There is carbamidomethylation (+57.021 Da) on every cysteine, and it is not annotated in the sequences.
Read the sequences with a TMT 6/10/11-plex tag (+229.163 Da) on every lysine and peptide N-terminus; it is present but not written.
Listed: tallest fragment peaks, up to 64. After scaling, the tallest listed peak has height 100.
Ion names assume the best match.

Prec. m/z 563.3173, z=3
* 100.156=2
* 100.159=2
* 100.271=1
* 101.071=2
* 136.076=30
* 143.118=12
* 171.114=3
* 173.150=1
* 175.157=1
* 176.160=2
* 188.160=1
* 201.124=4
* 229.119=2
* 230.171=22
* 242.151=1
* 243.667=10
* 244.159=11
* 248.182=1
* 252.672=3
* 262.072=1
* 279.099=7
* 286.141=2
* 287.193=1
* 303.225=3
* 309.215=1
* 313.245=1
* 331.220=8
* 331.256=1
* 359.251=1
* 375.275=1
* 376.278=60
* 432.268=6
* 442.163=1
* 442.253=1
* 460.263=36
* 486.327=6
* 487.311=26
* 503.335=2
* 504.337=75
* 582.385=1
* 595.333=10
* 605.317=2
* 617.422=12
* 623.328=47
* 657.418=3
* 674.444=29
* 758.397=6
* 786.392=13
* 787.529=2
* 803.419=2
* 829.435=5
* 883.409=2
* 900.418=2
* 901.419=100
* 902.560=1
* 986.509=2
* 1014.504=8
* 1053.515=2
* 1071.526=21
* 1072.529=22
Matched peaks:
376.278: y1
504.337: y2
252.672: y2²⁺
617.422: y3
309.215: y3²⁺
674.444: y4
787.529: y5
902.560: y6
331.220: b1
460.263: b2
623.328: b3
786.392: b4
901.419: b5
1014.504: b6
1071.526: b7
359.251: y1-NH3
486.327: y2-H2O
487.311: y2-NH3
244.159: y2-NH3²⁺
657.418: y4-NH3
442.253: b2-H2O
605.317: b3-H2O
883.409: b5-H2O
1053.515: b7-H2O
303.225: a1
432.268: a2
595.333: a3
758.397: a4
986.509: a6
143.118: internal LG-CO
171.114: internal LG
201.124: internal DL-CO
229.119: internal DL
242.151: internal LQ
279.099: internal YD
286.141: internal DLG
442.163: internal YYD
101.071: Q immonium
136.076: Y immonium
230.171: whole tag
1072.529: b7 M+1
Call: TEYYDLGLQK
Est. probability: 0.99
Competing matches: n/a
Theoretical neutral mass: 1686.9234 Da
Precursor mass error: +3.9 ppm
Intensity explained: 94%
Backbone bonds with an ion: 9 of 9
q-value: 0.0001
Organism: Desulfitobacterium hafniense
Neutral mass: 1686.930 Da
Stretches of unproven order: none

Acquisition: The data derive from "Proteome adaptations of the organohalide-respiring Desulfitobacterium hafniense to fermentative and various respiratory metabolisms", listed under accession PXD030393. Sampled organism(s): Desulfitobacterium hafniense DCB-2. Sample details: strain: DCB-2; material: cells; extract: OFF-Gel peptide fraction; fraction: 01. The sample was digested using trypsin. Which instrument and fragmentation? Orbitrap Fusion Lumos and HCD.